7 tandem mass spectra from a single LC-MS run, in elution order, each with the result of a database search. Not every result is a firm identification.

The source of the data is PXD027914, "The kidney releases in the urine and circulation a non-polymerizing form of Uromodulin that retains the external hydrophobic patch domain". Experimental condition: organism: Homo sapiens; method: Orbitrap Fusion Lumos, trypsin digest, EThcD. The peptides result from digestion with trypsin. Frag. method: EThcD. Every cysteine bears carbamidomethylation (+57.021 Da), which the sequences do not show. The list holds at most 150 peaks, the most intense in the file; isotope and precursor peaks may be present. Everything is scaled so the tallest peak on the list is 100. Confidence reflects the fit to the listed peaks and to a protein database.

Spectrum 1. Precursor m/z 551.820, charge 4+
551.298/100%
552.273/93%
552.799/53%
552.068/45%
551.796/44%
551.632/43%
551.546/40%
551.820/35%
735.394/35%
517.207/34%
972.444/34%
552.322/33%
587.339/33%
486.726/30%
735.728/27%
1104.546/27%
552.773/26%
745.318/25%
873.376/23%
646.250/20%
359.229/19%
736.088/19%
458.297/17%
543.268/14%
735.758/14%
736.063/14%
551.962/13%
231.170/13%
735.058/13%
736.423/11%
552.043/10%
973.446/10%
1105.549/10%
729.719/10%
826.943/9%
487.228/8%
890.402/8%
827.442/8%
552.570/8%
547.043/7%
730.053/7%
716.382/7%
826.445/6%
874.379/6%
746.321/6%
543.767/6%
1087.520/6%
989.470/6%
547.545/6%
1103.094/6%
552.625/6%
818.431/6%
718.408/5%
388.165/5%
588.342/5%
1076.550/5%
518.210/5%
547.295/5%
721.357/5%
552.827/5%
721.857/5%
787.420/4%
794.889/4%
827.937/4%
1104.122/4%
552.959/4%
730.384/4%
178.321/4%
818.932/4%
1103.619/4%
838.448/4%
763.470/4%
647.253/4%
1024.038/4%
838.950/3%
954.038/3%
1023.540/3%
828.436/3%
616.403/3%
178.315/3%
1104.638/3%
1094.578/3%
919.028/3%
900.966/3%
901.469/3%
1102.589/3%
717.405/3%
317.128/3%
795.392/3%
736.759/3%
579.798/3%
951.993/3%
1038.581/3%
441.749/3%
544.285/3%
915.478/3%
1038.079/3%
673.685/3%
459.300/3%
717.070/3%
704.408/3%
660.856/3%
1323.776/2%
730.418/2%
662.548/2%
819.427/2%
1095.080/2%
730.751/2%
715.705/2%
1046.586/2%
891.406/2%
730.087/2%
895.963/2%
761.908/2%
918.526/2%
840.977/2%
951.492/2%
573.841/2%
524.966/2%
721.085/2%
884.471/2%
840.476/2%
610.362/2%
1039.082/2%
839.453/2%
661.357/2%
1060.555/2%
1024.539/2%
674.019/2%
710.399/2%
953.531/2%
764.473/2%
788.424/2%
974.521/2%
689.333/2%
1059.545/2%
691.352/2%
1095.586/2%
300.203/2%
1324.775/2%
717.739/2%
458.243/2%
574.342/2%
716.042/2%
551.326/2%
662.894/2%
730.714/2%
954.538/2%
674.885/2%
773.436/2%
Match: KGPLFTHLLLADEINRAPAK
Confidence: 0.45
Other contenders: KGPIFTHLLLADEINRAPAK (0.45)
Precursor neutral mass: 2203.251 Da
What each peak is for the leading candidate: prec(4+) isotope = 552.068; prec(4+) = 551.820; prec(4+) 2nd isotope = 552.322; prec(4+) 3rd isotope = 552.570; c17(2+) = 954.038; c16(2+) isotope = 919.028; z8(2+) = 441.749; z13(2+) = 704.408; c12 = 1323.776; c16(2+) = 918.526; c15(2+) isotope = 840.977; c15(2+) = 840.476; z17(2+) = 953.531; c3 = 300.203; c12 isotope = 1324.775; c17(2+) isotope = 954.538
Apparently also in the isolation window: GMQAEEVQVI [z=2] - y2 = 231.170; b3 = 317.128; y3 = 359.229; b4 = 388.165; y4 = 458.297; b5 = 517.207; y5 = 587.339; b6 = 646.250; y6 = 716.382; b7 = 745.318; y7 = 787.420; b8 = 873.376; y8 = 915.478; b9 = 972.444

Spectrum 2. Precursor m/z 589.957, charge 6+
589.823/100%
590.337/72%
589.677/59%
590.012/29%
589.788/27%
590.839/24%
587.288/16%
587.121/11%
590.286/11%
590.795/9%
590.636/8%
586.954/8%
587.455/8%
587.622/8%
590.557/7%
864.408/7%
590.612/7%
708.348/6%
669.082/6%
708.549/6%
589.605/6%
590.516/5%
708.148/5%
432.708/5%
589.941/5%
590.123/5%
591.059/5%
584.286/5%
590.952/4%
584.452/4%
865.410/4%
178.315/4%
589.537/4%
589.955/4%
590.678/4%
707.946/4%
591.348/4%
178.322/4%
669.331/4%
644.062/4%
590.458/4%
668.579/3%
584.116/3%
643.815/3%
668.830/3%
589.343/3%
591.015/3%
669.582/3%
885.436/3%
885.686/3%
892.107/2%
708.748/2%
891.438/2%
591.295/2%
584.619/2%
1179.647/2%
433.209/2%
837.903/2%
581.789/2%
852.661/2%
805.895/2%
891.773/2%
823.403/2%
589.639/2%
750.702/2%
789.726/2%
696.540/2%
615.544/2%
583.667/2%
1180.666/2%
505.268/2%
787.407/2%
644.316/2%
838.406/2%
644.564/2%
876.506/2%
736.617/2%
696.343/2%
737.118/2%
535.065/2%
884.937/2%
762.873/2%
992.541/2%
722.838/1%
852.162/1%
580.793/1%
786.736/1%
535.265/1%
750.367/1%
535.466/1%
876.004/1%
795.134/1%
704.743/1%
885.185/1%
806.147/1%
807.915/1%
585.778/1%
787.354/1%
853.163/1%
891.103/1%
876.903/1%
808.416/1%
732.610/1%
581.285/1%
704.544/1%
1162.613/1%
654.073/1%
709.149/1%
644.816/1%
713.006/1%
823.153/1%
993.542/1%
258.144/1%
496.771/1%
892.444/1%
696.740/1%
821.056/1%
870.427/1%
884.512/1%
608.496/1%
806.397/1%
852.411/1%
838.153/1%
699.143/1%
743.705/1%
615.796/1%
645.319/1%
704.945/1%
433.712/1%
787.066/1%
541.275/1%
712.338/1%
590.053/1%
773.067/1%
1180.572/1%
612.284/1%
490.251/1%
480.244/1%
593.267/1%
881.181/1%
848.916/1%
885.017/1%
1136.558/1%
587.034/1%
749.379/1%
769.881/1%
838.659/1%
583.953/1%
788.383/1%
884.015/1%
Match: ETLEYHHDKHHNTYVVNLNNLVPGTEFEGK
Confidence: 0.90
Chemical formula: C157H232N44O50 | Bond coverage: 9 of 29 | Precursor neutral mass: 3533.698 Da | Order not shown by the fragments: E1-E4, Y5-K9, N12-V15, V16-N17, L18-V22, P23-T25, F27-K30
What each peak is: y11-NH3(2+) = 587.288; prec-NH3(6+) = 587.121; prec(6+) 2nd isotope = 590.286; prec-H2O(6+) = 586.954; y8 = 864.408; y8(2+) = 432.708; prec(6+) isotope = 590.123; y8 isotope = 865.410; prec(6+) = 589.955; prec(6+) 3rd isotope = 590.458; y12-H2O(2+) = 643.815; b22(3+) 3rd isotope = 892.107; b22(3+) isotope = 891.438; y8(2+) isotope = 433.209; b22(3+) 2nd isotope = 891.773; y12-H2O(2+) isotope = 644.316; c11(2+) = 722.838; z15(2+) = 807.915; c9(2+) = 585.778; b22(3+) = 891.103; z15(2+) isotope = 808.416; y12-H2O(2+) 2nd isotope = 644.816; z20(3+) = 743.705; y12-H2O(2+) 3rd isotope = 645.319; y8(2+) 2nd isotope = 433.712; c17(3+) = 712.338; c4 = 490.251; y4 = 480.244; z5 = 593.267

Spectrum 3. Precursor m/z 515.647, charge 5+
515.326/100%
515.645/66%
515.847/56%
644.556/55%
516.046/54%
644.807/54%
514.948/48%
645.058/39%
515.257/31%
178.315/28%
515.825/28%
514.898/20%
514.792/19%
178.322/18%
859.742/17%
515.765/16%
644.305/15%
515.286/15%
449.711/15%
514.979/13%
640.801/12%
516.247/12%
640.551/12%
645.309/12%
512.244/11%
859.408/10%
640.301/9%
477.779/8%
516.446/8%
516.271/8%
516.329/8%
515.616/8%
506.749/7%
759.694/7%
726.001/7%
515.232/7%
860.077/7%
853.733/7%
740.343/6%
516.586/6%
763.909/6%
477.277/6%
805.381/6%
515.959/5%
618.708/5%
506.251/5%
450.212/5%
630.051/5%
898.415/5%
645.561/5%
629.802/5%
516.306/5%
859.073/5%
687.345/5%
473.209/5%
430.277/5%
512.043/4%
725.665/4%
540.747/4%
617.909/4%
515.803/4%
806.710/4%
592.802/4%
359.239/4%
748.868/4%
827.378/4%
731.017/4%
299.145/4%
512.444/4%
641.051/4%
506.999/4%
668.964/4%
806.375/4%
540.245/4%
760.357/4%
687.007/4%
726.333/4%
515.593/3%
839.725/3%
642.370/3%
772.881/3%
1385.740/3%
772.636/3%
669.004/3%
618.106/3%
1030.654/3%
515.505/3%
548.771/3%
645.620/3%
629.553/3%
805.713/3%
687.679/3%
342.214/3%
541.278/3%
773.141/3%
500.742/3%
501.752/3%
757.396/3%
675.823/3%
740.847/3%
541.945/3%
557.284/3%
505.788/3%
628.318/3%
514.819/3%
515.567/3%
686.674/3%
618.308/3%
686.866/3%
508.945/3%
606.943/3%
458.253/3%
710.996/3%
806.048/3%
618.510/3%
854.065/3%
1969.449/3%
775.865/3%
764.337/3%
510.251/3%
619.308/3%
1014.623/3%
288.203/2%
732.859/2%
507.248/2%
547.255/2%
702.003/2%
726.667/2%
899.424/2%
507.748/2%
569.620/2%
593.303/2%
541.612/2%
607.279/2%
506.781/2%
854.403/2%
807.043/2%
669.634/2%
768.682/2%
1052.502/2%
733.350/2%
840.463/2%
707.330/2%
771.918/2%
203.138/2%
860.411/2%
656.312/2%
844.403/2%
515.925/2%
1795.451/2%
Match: SGHSSDPSLGHSALEAMHDAIGELR
Confidence: 0.99
Chemical formula: C106H168N34O39S | Bond coverage: 13 of 24 | Precursor neutral mass: 2573.199 Da | Order not shown by the fragments: S1-G2, D6-L9, G10-H11, S12-L14, M17-H18, D19-A20, L24-R25
What each peak is: prec(5+) = 515.645; prec(4+) = 644.305; prec-NH3(5+) = 512.244; z22(3+) = 759.694; c22(3+) isotope = 726.001; c15(2+) = 740.343; z23(3+) = 805.381; c5 = 473.209; prec-H2O(5+) = 512.043; c22(3+) = 725.665; c11(2+) isotope = 540.747; z14(2+) = 748.868; c3 = 299.145; prec-NH3(5+) isotope = 512.444; c20(3+) = 668.964; z23(3+) 3rd isotope = 806.375; c11(2+) = 540.245; c22(3+) 2nd isotope = 726.333; z10(2+) = 548.771; z23(3+) isotope = 805.713; z7 = 757.396; c14(2+) = 675.823; c15(2+) isotope = 740.847; c18(3+) = 606.943; z4 = 458.253; z23(3+) 2nd isotope = 806.048; c16(2+) = 775.865; y2 = 288.203; c22(3+) 3rd isotope = 726.667; y16(3+) = 569.620; c18(3+) isotope = 607.279; c23(3+) = 768.682

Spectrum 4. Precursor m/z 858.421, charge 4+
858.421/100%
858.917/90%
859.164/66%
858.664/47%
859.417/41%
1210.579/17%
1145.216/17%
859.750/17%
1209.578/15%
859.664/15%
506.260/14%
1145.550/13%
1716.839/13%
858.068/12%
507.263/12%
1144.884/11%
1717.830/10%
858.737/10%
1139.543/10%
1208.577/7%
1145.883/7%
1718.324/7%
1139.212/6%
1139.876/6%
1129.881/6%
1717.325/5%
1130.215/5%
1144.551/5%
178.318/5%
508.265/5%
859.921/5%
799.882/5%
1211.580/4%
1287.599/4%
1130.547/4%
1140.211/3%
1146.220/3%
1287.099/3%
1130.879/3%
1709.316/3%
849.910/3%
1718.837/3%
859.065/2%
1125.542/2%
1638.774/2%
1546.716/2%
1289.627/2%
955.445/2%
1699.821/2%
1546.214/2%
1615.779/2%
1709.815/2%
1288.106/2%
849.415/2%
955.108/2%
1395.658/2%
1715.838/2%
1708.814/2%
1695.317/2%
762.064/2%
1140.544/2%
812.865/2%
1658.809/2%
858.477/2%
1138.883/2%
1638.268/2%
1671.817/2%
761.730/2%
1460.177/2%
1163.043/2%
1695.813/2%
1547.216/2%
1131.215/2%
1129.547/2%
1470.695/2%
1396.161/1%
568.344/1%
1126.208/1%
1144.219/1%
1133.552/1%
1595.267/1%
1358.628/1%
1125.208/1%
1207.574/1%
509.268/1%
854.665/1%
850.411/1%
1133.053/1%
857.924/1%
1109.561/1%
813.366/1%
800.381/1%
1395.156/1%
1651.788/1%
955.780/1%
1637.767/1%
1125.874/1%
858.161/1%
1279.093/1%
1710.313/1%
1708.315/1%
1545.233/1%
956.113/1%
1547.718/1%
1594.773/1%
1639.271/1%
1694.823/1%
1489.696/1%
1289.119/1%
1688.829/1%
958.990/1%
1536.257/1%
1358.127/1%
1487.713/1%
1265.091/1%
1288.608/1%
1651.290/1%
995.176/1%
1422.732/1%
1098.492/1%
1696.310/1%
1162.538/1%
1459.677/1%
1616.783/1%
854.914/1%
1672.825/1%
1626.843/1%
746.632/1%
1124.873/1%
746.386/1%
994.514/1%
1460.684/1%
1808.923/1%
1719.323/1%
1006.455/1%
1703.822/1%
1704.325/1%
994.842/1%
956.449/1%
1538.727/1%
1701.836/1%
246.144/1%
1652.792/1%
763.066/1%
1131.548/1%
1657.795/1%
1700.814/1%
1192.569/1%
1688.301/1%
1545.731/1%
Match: GSSNQLASQVVEEGERSPADVIYTEESPPLNK
Confidence: 0.60
Precursor neutral mass: 3429.655 Da
What each peak is: prec(4+) = 858.421; prec(4+) 2nd isotope = 858.917; prec(4+) 3rd isotope = 859.164; prec(4+) isotope = 858.664; prec(3+) 3rd isotope = 1145.216; prec(3+) 2nd isotope = 1144.884; prec(3+) isotope = 1144.551; prec(2+) = 1715.838; y5 = 568.344; prec(3+) = 1144.219; c31(2+) isotope = 1651.788; y13-NH3 = 1487.713; c31(2+) = 1651.290; z2+H = 246.144

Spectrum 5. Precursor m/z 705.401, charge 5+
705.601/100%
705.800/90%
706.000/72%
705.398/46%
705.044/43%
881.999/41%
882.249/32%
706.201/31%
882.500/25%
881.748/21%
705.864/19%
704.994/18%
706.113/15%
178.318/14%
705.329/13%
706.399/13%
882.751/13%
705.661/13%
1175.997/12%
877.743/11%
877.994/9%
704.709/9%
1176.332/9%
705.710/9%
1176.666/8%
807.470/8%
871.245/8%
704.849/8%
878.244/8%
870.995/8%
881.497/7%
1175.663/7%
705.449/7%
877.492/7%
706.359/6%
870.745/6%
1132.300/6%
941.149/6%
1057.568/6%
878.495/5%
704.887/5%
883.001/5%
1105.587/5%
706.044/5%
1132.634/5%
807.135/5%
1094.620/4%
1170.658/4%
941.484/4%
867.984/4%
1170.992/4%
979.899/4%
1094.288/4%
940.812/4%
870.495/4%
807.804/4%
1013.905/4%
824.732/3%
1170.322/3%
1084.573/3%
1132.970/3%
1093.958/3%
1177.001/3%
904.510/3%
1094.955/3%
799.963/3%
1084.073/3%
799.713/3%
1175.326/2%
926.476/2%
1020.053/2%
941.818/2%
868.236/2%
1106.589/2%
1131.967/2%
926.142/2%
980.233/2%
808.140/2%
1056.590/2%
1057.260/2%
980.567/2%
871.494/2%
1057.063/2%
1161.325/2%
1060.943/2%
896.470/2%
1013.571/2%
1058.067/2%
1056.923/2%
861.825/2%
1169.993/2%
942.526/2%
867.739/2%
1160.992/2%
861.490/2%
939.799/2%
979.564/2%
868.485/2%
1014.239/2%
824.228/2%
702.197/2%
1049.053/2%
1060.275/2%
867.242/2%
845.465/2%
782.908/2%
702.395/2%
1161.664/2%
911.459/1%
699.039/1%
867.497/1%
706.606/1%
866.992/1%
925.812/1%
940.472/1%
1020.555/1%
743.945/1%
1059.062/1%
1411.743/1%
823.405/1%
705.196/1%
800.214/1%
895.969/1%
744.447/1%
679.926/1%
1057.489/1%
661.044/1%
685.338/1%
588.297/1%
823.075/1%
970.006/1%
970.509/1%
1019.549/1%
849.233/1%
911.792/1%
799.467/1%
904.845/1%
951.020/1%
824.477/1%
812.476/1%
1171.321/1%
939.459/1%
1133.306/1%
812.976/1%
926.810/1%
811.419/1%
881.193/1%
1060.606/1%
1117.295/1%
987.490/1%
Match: NDVLELIQYKPITEQVHERPLLVVPPQINK
Confidence: 0.99
Chemical formula: C161H264N42O46 | Bond coverage: 10 of 29 | Precursor neutral mass: 3521.969 Da | Order not shown by the fragments: N1-V3, L4-E5, L6-Q8, K10-V16, R19-P26, Q27-I28
What each peak is: prec(5+) isotope = 705.601; prec(5+) 2nd isotope = 705.800; prec(5+) 3rd isotope = 706.000; prec(5+) = 705.398; prec(4+) 2nd isotope = 881.999; prec(4+) 3rd isotope = 882.249; prec(4+) isotope = 881.748; z21(3+) isotope = 807.470; prec(4+) = 881.497; c29(3+) isotope = 1132.300; c9 = 1105.587; c29(3+) 2nd isotope = 1132.634; z21(3+) = 807.135; c28(3+) 2nd isotope = 1094.620; z25(3+) isotope = 979.899; c28(3+) isotope = 1094.288; z21(3+) 2nd isotope = 807.804; c26(3+) isotope = 1013.905; c18(2+) isotope = 1084.573; c29(3+) 3rd isotope = 1132.970; c28(3+) = 1093.958; c28(3+) 3rd isotope = 1094.955; c18(2+) = 1084.073; c17(2+) isotope = 1020.053; c9 isotope = 1106.589; c29(3+) = 1131.967; z25(3+) 2nd isotope = 980.233; z21(3+) 3rd isotope = 808.140; z25(3+) 3rd isotope = 980.567; z27(3+) 2nd isotope = 1060.943; c26(3+) = 1013.571; z22(3+) isotope = 861.825; c8 = 942.526; z22(3+) = 861.490; z25(3+) = 979.564; c26(3+) 2nd isotope = 1014.239; z27(3+) = 1060.275; c17(2+) 2nd isotope = 1020.555; z13(2+) = 743.945; z13(2+) isotope = 744.447; c5 = 588.297; c17(2+) = 1019.549; c16(2+) = 951.020; z14(2+) = 812.476; z14(2+) isotope = 812.976; z27(3+) isotope = 1060.606

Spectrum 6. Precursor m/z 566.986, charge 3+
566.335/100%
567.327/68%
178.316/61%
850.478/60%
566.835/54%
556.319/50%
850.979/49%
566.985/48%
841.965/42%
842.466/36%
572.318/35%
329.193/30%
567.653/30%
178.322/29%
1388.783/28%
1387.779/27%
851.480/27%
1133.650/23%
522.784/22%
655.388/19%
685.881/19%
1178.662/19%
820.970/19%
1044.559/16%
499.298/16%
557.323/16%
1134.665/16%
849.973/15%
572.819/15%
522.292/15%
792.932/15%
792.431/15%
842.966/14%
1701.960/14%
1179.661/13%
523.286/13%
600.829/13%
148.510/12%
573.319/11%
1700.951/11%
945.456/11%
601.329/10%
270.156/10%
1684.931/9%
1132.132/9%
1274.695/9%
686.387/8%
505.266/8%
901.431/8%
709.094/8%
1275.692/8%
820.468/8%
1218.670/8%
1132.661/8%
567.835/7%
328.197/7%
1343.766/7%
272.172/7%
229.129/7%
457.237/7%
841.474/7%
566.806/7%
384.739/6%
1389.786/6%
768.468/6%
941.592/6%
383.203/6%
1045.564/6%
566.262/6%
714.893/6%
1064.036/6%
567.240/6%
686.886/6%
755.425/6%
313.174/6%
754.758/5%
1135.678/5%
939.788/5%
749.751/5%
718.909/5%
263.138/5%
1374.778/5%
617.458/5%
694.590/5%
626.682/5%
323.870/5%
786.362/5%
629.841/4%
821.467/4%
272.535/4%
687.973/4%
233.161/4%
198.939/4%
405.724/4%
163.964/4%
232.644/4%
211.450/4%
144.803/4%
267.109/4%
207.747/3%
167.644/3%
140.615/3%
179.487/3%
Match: VYELDPTLLVGGLGPR
Confidence: 0.99
Chemical formula: C78H127N19O23 | Bond coverage: 10 of 15 | Precursor neutral mass: 1697.936 Da | Order not shown by the fragments: E3-L4, D5-L8, P15-R16
What each peak is: y6 = 556.319; prec(3+) = 566.985; y3 = 329.193; c13 isotope = 1388.783; c13 = 1387.779; y7 = 655.388; z12 = 1178.662; b9 = 1044.559; y5 = 499.298; y6 isotope = 557.323; prec(2+) = 849.973; c4 = 522.292; z15(2+) isotope = 792.932; z15(2+) = 792.431; z12 isotope = 1179.661; c12 = 1274.695; b4 = 505.266; c12 isotope = 1275.692; y7(2+) = 328.197; y2 = 272.172; y8(2+) = 384.739; c13 2nd isotope = 1389.786; y8 = 768.468; b9 isotope = 1045.564; z3 = 313.174; y14(2+) = 718.909; b2 = 263.138

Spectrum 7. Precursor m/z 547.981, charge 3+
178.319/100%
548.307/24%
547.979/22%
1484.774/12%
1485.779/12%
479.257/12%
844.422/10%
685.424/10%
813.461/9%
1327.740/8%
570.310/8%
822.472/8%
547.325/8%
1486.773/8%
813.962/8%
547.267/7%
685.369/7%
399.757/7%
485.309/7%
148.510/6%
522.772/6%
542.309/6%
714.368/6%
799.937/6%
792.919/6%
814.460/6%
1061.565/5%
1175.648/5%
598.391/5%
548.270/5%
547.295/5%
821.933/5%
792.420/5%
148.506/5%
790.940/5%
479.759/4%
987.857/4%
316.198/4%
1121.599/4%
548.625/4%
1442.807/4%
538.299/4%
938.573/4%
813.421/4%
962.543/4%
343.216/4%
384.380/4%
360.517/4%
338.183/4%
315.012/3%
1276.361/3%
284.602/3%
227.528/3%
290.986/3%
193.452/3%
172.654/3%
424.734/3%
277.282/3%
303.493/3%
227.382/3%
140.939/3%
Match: AGIGM[+15.9949]LEGVLSLIPGAK
Confidence: 0.90
Chemical formula: C73H128N18O22S | Bond coverage: 6 of 16 | Precursor neutral mass: 1640.921 Da | Order not shown by the fragments: A1-G4, M5-E7, G8-V9, I13-K17
What each peak is: prec(3+) = 547.979; b9 = 844.422; y7 = 685.424; z13 = 1327.740; y8(2+) = 399.757; y5 = 485.309; prec-NH3(3+) = 542.309; c11 = 1061.565; y6 = 598.391; c4 = 316.198; z10 = 938.573; y7(2+) = 343.216